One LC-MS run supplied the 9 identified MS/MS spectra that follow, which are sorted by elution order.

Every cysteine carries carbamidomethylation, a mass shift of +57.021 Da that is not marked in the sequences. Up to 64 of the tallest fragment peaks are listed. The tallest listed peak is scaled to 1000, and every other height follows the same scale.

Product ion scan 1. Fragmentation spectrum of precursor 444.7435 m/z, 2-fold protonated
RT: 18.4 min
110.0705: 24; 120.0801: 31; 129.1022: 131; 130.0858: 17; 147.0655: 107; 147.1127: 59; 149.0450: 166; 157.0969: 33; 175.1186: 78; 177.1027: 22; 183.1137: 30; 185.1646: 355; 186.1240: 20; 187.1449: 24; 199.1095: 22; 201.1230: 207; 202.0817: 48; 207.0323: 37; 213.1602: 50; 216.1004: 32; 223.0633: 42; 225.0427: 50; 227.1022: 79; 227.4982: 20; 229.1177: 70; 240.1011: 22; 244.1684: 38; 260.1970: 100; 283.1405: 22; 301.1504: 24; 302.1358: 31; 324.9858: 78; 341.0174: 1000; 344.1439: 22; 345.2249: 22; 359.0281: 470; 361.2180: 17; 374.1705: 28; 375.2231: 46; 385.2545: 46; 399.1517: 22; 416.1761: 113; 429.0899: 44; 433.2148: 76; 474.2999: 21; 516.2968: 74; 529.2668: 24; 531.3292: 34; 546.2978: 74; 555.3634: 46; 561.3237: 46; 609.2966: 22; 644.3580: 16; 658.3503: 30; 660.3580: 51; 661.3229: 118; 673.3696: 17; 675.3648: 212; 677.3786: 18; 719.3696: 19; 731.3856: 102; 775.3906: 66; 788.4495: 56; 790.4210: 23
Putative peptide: LDEGLVSR (90%)
Calculated mass: 887.4712 Da
Explained intensity: 11%
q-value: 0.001
Taxon: Bos taurus
Precursor neutral mass: 887.472 Da
Peak labels: 175.1186 = y1; 201.1230 = a2; 229.1177 = b2; 361.2180 = y3; 474.2999 = y4; 531.3292 = y5; 660.3580 = y6; 775.3906 = y7
Likely interfering peptide: DLDLGSNR/2 at m/z 445.22, with 344.1439 = b3; 433.2148 = y4; 546.2978 = y5; 661.3229 = y6

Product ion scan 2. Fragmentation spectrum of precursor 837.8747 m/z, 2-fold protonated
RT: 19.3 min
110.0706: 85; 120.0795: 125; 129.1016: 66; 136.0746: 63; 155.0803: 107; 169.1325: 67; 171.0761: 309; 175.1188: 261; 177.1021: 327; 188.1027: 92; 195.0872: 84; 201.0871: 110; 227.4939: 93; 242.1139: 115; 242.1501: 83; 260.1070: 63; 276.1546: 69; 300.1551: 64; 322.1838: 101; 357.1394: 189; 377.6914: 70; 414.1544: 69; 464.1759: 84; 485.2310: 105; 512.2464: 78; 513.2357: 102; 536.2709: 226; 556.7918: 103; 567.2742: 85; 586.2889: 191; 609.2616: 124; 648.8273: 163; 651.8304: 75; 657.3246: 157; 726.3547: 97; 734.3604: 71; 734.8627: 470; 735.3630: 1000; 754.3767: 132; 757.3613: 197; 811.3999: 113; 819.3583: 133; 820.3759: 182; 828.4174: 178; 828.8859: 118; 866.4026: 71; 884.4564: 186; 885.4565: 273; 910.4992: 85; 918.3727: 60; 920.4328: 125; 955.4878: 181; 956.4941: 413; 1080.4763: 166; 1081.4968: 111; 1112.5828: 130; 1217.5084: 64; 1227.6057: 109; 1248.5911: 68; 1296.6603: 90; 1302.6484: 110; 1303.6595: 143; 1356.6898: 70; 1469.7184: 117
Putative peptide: GVVSDHCYPFSGHGR (90%)
Calculated mass: 1673.7369 Da
Explained intensity: 16%
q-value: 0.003
Taxon: Bos taurus
Precursor neutral mass: 1673.735 Da
Peak labels: 110.0706 = immonium H; 120.0795 = immonium F; 129.1016 = a2; 136.0746 = immonium Y; 175.1188 = y1; 609.2616 = y10 2+; 757.3613 = y7; 828.8859 = parent-H2O 2+; 918.3727 = b8; 920.4328 = y8; 1080.4763 = y9; 1217.5084 = y10

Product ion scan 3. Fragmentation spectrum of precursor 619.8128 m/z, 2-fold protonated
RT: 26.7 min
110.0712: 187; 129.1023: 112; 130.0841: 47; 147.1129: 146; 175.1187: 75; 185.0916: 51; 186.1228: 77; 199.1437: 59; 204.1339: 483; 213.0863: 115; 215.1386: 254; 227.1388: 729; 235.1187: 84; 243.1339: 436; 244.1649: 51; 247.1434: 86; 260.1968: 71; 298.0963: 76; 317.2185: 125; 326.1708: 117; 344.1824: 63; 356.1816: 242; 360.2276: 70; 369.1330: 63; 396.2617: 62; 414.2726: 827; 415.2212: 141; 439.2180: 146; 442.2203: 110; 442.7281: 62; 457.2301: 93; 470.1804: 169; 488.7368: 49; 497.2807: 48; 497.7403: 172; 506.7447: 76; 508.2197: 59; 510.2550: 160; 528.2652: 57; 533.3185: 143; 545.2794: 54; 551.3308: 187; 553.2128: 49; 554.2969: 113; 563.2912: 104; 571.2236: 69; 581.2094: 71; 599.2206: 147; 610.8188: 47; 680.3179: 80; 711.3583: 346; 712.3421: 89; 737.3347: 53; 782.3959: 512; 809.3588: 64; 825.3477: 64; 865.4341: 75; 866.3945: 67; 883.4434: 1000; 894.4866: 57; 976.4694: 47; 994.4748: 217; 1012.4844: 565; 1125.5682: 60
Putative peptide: (ac)-ALETACHPLGK (99%)
Calculated mass: 1237.6125 Da
Explained intensity: 82%
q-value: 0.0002
Taxon: Bos taurus
Precursor neutral mass: 1237.611 Da
Peak labels: 110.0712 = immonium H; 129.1023 = y1-H2O; 130.0841 = y1-NH3; 147.1129 = y1; 186.1228 = y2-H2O; 199.1437 = a2; 204.1339 = y2; 215.1386 = int(LE-CO); 227.1388 = b2; 235.1187 = int(HP); 243.1339 = int(LE); 298.0963 = int(CH); 317.2185 = y3; 326.1708 = int(LET-H2O); 344.1824 = int(LET); 356.1816 = b3; 369.1330 = int(ACH); 396.2617 = y4-H2O; 414.2726 = y4; 415.2212 = int(LETA); 439.2180 = b4-H2O; 442.2203 = y8 2+; 457.2301 = b4; 470.1804 = int(TACH); 497.7403 = y9-H2O 2+; 506.7447 = y9 2+; 510.2550 = b5-H2O; 528.2652 = b5; 551.3308 = y5; 563.2912 = y10 2+; 711.3583 = y6; 782.3959 = y7; 825.3477 = b7; 865.4341 = y8-H2O; 883.4434 = y8; 994.4748 = y9-H2O; 1012.4844 = y9; 1125.5682 = y10

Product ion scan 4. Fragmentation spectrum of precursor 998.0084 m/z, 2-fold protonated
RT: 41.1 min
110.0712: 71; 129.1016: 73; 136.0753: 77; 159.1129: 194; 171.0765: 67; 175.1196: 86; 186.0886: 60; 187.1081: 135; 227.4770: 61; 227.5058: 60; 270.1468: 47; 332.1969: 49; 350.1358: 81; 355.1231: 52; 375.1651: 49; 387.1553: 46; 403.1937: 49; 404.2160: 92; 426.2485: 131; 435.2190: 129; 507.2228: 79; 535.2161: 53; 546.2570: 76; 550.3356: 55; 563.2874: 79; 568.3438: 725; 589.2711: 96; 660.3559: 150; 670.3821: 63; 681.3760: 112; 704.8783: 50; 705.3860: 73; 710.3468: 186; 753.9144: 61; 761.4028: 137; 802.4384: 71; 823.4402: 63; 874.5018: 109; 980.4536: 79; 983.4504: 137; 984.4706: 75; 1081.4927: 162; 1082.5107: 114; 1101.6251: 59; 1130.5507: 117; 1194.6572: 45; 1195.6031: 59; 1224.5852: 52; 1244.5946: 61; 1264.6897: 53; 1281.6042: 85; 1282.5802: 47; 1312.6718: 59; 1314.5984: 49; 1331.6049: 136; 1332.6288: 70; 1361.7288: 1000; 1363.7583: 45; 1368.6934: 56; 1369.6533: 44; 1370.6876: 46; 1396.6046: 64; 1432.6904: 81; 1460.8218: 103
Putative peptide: GQEGYVPYNILTPHPGPR (99%)
Calculated mass: 1994.0010 Da
Explained intensity: 37%
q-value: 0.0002
Taxon: Bos taurus
Precursor neutral mass: 1994.002 Da
Peak labels: 110.0712 = immonium H; 136.0753 = immonium Y; 175.1196 = y1; 186.0886 = b2; 350.1358 = int(EGY); 355.1231 = b4-NH3; 426.2485 = y4; 507.2228 = a5; 535.2161 = b5; 660.3559 = y6; 681.3760 = y12 2+; 761.4028 = y7; 874.5018 = y8; 1101.6251 = y10; 1264.6897 = y11; 1361.7288 = y12; 1432.6904 = b13; 1460.8218 = y13
Likely interfering peptide: SVTDCTSNFCLFQSNSK/2 at m/z 997.93, with 187.1081 = b2; 435.2190 = y4; 710.3468 = y6; 823.4402 = y7; 1331.6049 = y11

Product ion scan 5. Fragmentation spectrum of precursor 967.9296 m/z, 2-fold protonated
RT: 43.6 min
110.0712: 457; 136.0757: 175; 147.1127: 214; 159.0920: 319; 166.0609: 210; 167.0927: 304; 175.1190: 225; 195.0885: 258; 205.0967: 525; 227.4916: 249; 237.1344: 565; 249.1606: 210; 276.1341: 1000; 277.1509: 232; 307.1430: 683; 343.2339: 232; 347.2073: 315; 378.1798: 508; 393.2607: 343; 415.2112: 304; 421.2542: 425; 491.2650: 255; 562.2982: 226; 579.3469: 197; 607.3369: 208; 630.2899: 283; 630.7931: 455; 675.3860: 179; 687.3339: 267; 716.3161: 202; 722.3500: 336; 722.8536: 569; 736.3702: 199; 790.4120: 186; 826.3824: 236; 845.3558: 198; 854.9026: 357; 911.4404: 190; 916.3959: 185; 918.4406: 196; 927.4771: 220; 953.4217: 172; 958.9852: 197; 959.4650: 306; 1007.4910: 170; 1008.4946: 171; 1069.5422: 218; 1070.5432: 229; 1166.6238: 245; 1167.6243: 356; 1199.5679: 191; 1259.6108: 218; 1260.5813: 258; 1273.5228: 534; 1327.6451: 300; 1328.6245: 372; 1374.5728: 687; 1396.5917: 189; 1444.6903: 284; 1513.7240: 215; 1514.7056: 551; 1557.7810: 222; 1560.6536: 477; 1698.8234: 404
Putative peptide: FGAVWTGDNAAEWDHMK (99%)
Calculated mass: 1933.8417 Da
Explained intensity: 26%
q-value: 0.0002
Taxon: Bos taurus
Precursor neutral mass: 1933.845 Da
Peak labels: 110.0712 = immonium H; 147.1127 = y1; 159.0920 = immonium W; 205.0967 = b2; 276.1341 = b3; 415.2112 = y3; 716.3161 = y5; 845.3558 = y6; 916.3959 = y7; 1273.5228 = y11; 1374.5728 = y12; 1560.6536 = y13

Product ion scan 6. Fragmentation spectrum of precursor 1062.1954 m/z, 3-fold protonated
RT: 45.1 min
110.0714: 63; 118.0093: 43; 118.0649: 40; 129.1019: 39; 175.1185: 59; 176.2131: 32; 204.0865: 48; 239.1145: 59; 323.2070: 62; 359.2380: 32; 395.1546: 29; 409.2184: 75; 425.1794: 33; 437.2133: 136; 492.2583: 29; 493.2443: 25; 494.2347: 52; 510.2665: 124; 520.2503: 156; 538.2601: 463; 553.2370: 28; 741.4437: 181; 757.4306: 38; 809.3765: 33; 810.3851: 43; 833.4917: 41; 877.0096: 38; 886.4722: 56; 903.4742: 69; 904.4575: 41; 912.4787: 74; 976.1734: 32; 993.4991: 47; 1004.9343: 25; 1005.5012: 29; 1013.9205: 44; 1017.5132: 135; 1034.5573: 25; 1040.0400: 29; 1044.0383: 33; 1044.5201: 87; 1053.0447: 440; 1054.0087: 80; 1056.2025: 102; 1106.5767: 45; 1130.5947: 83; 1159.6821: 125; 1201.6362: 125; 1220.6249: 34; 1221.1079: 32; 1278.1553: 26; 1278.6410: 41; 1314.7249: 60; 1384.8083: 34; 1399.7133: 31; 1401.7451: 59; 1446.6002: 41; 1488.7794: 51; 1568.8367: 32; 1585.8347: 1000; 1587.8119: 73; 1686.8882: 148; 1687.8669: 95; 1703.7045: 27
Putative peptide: EEKDKDDQEWESPSPPKPTVFISGVIAR (90%)
Calculated mass: 3183.5724 Da
Explained intensity: 15%
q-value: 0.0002
Taxon: Bos taurus
Precursor neutral mass: 3183.564 Da
Peak labels: 175.1185 = y1; 359.2380 = y3; 741.4437 = y14 2+; 833.4917 = y16 2+; 877.0096 = y17 2+; 976.1734 = y26 3+; 1004.9343 = b17-NH3 2+; 1034.5573 = y19 2+; 1056.2025 = parent-H2O 3+; 1159.6821 = y11; 1220.6249 = y22 2+; 1278.1553 = y23 2+; 1384.8083 = y13; 1399.7133 = y25 2+; 1703.7045 = b14

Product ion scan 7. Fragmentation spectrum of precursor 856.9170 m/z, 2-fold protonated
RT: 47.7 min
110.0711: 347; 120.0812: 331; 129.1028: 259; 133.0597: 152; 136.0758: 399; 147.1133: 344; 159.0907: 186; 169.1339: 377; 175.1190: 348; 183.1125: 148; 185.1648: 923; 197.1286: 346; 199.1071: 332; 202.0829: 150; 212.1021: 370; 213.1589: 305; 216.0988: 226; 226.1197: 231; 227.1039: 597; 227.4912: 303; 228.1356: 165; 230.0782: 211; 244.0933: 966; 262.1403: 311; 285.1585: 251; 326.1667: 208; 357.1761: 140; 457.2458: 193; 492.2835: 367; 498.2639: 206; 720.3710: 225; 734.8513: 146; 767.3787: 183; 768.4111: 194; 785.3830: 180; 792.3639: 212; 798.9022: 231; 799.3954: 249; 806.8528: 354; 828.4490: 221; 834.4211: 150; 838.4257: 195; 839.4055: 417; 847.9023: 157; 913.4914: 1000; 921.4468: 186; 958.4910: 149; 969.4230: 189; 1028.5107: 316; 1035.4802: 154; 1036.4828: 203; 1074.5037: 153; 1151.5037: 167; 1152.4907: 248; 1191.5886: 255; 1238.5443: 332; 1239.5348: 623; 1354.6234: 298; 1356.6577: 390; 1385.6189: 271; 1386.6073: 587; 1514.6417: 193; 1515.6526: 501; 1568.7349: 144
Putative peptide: DQLSEDEKFLFVDK (90%)
Calculated mass: 1711.8305 Da
Explained intensity: 18%
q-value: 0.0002
Taxon: Bos taurus
Precursor neutral mass: 1711.819 Da
Peak labels: 120.0812 = immonium F; 129.1028 = y1-H2O; 147.1133 = y1; 216.0988 = a2; 244.0933 = b2; 262.1403 = y2; 357.1761 = b3; 799.3954 = y13 2+; 847.9023 = parent-H2O 2+; 1356.6577 = y11

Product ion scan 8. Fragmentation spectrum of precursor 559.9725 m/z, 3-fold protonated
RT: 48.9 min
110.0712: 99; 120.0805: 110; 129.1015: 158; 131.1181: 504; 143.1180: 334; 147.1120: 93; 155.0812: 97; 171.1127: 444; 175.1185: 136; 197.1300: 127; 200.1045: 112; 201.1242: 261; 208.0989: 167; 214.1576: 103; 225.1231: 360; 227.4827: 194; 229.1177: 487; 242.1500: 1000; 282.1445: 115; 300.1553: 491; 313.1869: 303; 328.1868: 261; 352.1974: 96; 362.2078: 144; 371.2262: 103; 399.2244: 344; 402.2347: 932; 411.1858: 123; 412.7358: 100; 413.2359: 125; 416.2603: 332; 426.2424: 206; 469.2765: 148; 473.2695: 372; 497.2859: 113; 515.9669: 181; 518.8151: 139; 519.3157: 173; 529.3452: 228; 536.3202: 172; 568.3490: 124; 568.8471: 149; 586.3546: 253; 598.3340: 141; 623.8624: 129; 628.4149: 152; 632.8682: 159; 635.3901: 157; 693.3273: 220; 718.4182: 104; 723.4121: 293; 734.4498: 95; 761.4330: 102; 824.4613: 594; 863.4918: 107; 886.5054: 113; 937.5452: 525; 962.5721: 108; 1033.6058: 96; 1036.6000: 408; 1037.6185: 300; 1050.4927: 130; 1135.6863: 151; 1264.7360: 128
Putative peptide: AHAVEGQVEEVLGALR (90%)
Calculated mass: 1676.8846 Da
Explained intensity: 10%
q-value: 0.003
Taxon: Bos taurus
Precursor neutral mass: 1676.896 Da
Peak labels: 110.0712 = immonium H; 175.1185 = y1; 416.2603 = y4; 529.3452 = y5; 628.4149 = y6; 693.3273 = b7; 886.5054 = y8; 1050.4927 = b10
Likely interfering peptide: LQAVEVVITHLAPGTK/3 at m/z 559.33, with 147.1120 = y1; 242.1500 = b2; 313.1869 = b3; 402.2347 = y4; 473.2695 = y5; 586.3546 = y6; 723.4121 = y7; 824.4613 = y8; 937.5452 = y9; 1135.6863 = y11

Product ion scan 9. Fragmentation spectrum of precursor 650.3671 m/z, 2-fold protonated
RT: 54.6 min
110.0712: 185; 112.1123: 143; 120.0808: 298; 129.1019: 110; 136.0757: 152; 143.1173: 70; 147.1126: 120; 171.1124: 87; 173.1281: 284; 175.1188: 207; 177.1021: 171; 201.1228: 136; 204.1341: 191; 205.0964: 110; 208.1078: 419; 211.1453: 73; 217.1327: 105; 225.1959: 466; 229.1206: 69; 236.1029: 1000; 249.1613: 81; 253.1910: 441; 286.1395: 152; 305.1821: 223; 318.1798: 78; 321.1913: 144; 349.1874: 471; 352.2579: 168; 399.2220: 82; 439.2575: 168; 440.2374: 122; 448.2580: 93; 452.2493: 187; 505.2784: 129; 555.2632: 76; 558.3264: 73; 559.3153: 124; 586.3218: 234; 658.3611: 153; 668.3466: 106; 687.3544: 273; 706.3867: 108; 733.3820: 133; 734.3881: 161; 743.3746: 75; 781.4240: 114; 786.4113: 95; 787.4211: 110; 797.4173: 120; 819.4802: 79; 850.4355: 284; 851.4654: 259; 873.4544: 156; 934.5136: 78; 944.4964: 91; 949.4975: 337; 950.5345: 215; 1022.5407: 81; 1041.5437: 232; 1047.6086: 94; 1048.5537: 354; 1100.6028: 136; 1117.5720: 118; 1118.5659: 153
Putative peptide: LDGLNLIDIWK (90%)
Calculated mass: 1298.7234 Da
Explained intensity: 8%
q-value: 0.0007
Taxon: Bos taurus
Precursor neutral mass: 1298.720 Da
Peak labels: 129.1019 = y1-H2O; 147.1126 = y1; 201.1228 = a2; 229.1206 = b2; 286.1395 = b3; 399.2220 = b4; 950.5345 = b9-NH3

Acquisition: This sample is of Bos taurus origin. The sample: strain: Holstein; material: rumen epithelium. Digestion protease: trypsin. Fragmentation was carried out by HCD, with Q Exactive HF as the instrument.